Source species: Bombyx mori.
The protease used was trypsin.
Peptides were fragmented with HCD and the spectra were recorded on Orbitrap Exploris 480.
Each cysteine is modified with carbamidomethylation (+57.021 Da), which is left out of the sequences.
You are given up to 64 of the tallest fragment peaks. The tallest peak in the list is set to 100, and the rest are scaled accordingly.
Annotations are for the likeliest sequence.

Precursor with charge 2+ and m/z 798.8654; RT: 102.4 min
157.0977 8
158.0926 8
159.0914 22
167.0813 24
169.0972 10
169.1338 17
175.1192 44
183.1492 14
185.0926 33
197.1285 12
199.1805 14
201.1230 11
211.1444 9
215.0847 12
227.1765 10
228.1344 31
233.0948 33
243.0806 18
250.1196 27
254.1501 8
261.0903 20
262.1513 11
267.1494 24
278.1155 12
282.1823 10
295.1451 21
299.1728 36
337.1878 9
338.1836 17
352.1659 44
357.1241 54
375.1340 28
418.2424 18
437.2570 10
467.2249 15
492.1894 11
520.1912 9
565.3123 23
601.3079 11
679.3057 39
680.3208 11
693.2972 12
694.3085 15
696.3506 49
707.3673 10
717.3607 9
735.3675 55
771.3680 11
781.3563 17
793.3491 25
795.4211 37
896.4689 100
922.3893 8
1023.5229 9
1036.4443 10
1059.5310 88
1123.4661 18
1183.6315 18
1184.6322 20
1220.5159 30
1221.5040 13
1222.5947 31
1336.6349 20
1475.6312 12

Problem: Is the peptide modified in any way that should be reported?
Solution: No reportable modification.

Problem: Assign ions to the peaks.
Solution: 175.1192 is y(1) +R, 262.1513 is y(2) +S, 418.2424 is y(4) +GV, 565.3123 is y(5) +F, 696.3506 is y(6) +M, 795.4211 is y(7) +V, 896.4689 is y(8) +T, 1059.5310 is y(9) +Y, 1222.5947 is y(10) +Y, 1336.6349 is y(11) +N, 261.0903 is b(2) +EM, 375.1340 is b(3) +N, 158.0926 is y(1)-NH3, 243.0806 is b(2)-H2O, 357.1241 is b(3)-H2O, 520.1912 is b(4)-H2O, 233.0948 is a(2), 157.0977 is int(GV), 201.1230 is int(TV), 250.1196 is int(NY-CO), 278.1155 is int(NY)

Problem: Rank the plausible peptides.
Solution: EMNYYTVMFGVSR
ID confidence: 99%
Another precursor seems to contribute: FFGLPVGTTPASPSNENPDEYR [z=3] - 295.1451 is b(2), 338.1836 is y(2), 352.1659 is b(3), 467.2249 is y(3), 679.3057 is y(5), 793.3491 is y(6), 922.3893 is y(7), 1123.4661 is y(9), 1220.5159 is y(10)